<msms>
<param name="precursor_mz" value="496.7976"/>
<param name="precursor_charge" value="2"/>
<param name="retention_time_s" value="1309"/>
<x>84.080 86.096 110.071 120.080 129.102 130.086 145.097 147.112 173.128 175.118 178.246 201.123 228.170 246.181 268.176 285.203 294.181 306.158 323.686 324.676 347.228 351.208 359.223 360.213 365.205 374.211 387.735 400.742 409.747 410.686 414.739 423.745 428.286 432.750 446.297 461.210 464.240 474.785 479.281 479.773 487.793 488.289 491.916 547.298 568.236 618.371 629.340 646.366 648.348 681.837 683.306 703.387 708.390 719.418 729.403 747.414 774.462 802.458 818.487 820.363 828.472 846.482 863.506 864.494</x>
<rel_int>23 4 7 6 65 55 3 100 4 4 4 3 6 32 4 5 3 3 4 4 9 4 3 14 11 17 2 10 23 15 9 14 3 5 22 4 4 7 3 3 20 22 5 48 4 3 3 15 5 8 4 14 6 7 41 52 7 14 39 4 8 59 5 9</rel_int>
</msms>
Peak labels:
ion	m/z
y1 +K	147.112
y2 +V	246.181
y3 +T	347.228
y4 +V	446.297
y6 +FD	708.390
y7 +R	864.494
y7++	432.750
b2 +KR	285.203
b4 +FD	547.298
b5 +V	646.366
b5++	323.686
b6 +T	747.414
b6++	374.211
b7 +V	846.482
b7++	423.745
y1-H2O	129.102
y1-NH3	130.086
y2-H2O	228.170
y4-H2O	428.286
b2-NH3	268.176
b5-NH3	629.340
b6-H2O	729.403
b6-H2O++	365.205
b7-H2O	828.472
b7-H2O++	414.739
a5	618.371
a6	719.418
a7	818.487
p-H2O++	487.793
p-NH3++	488.289
int. VT-CO	173.128
int. VT	201.123
K-NH3 immonium	84.080
F immonium	120.080
Assignment: KRFDVTVK
Confidence: 99%
Next best: none in contention
Mods: none | Error: -0.8 ppm | Cleavages seen: 6 of 7 | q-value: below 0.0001 | Measured neutral mass: 991.581 Da

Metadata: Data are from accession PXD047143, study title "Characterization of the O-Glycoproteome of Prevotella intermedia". Source organism: Prevotella intermedia ATCC 25611 = DSM 20706. Experimental condition: strain: ATCC 25611. The digest was prepared with trypsin. The instrument used was Orbitrap Fusion Lumos.